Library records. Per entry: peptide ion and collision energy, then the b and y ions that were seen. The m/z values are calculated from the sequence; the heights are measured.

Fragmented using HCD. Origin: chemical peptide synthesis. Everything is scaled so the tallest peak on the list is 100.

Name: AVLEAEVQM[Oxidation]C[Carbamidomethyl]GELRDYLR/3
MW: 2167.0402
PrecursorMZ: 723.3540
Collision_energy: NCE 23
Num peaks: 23
171.113 35 b2
175.119 1 y1
284.197 18 b3
361.701 1 y5^2
413.239 13 b4
418.243 1 y6^2
451.266 2 y3
482.764 1 y7^2
484.277 7 b5
511.275 2 y8^2
591.290 6 y9^2
613.319 7 b6
664.808 12 y10^2
712.388 5 b7
728.837 38 y11^2
778.371 37 y12^2
840.446 1 b8
842.893 49 y13^2
878.411 100 y14^2
942.933 82 y15^2
987.482 1 b9
999.475 78 y16^2
1049.009 1 y17^2

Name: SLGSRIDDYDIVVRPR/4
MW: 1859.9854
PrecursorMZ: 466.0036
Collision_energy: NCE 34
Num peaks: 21
175.119 5 y1
201.123 6 b2
214.640 1 y3^2
258.145 1 b3
264.174 1 y4^2
272.172 4 y2
313.708 2 y5^2
370.250 32 y6^2
427.764 1 y7^2
428.273 1 y3
509.296 11 y8^2
527.341 3 y4
535.290 3 y13^3
554.297 100 y14^3
566.809 5 y9^2
591.992 8 y15^3
614.362 1 b6
624.323 5 y10^2
626.410 3 y5
680.865 5 y11^2
854.521 1 y7

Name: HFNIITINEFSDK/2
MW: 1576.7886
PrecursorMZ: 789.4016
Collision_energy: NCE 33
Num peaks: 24
147.113 13 y1
262.140 11 y2
285.135 100 b2
349.172 26 y3
363.700 2 b6^2
399.178 26 b3
477.264 1 b8^2
496.240 25 y4
512.262 35 b4
541.785 2 b9^2
625.346 14 b5
726.393 8 b6
739.326 27 y6
839.477 5 b7
852.410 14 y7
953.457 38 y8
1066.542 33 y9
1082.563 8 b9
1179.626 13 y10
1229.631 2 b10
1293.668 38 y11
1316.663 1 b11
1431.690 2 b12
1440.737 16 y12

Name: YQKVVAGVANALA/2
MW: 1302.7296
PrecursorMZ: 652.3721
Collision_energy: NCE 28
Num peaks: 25
203.139 30 y2
274.176 4 y3
292.129 20 b2
388.219 3 y4
420.224 6 b3
423.248 8 b8^2
458.766 16 b9^2
459.256 9 y5
515.788 66 b10^2
519.293 12 b4
551.306 100 b11^2
558.325 7 y6
607.848 4 b12^2
615.346 3 y7
618.361 17 b5
686.383 6 y8
689.398 14 b6
746.420 7 b7
785.452 1 y9
845.488 21 b8
884.520 1 y10
916.525 18 b9
1012.615 7 y11
1030.568 8 b10
1101.605 32 b11

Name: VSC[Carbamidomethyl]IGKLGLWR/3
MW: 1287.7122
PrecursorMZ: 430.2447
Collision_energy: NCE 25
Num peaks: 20
175.119 2 y1
187.108 9 b2
237.645 1 y3^2
322.698 1 y5^2
347.138 1 b3
361.198 2 y2
386.745 2 y6^2
415.256 11 y7^2
460.222 1 b4
471.798 15 y8^2
474.282 2 y3
517.244 1 b5
531.304 12 y4
551.813 50 y9^2
595.329 100 y10^2
644.388 11 y5
772.483 2 y6
815.444 1 b8
829.504 13 y7
942.588 3 y8

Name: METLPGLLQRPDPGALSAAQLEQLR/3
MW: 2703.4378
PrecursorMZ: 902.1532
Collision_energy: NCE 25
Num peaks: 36
175.119 2 y1
261.090 12 b2
288.203 1 y2
362.138 29 b3
416.262 1 y3
475.222 8 b4
545.304 3 y4
564.822 1 y10^2
629.296 1 b6
658.388 4 y5
677.378 3 y13^2
742.380 2 b7
783.418 1 y15^2
786.447 3 y6
788.911 2 b15^2
845.453 1 b16^2
855.464 1 b8
857.484 5 y7
861.468 4 y16^2
888.969 1 b17^2
924.488 1 b18^2
925.498 5 y17^2
928.521 3 y8
960.006 1 b19^2
982.040 6 y18^2
983.523 4 b9
1015.553 6 y9
1024.036 1 b20^2
1067.092 6 y20^2
1115.619 100 y21^2
1128.637 2 y10
1172.161 4 y22^2
1222.685 9 y23^2
1287.206 1 y24^2
1351.704 1 b12
1353.749 9 y13

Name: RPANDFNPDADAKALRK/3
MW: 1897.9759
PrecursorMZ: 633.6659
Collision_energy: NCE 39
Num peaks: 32
147.113 6 y1
244.171 2 y4^2
254.161 6 b2
277.638 5 b5^2
303.214 3 y2
308.219 3 y5^2
325.198 5 b3
343.737 9 y6^2
351.172 1 b6^2
401.251 3 y7^2
408.193 3 b7^2
416.298 7 y3
436.769 8 y8^2
439.241 11 b4
456.720 1 b8^2
487.335 41 y4
494.283 3 y9^2
514.233 1 b9^2
542.809 8 y10^2
554.268 100 b5
615.430 14 y5
686.467 27 y6
701.337 26 b6
801.494 15 y7
815.379 43 b7
872.531 18 y8
987.558 9 y9
1027.459 7 b9
1084.611 11 y10
1098.496 1 b10
1198.654 1 y11
1213.523 5 b11

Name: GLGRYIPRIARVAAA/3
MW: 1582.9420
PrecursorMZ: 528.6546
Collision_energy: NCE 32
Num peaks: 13
161.092 79 y2
171.113 95 b2
228.134 26 b3
330.695 18 b6^2
384.235 31 b4
457.272 90 b8^2
462.791 30 y9^2
519.333 34 y10^2
547.299 32 b5
558.336 42 y6
600.864 100 y11^2
660.383 66 b6
671.420 58 y7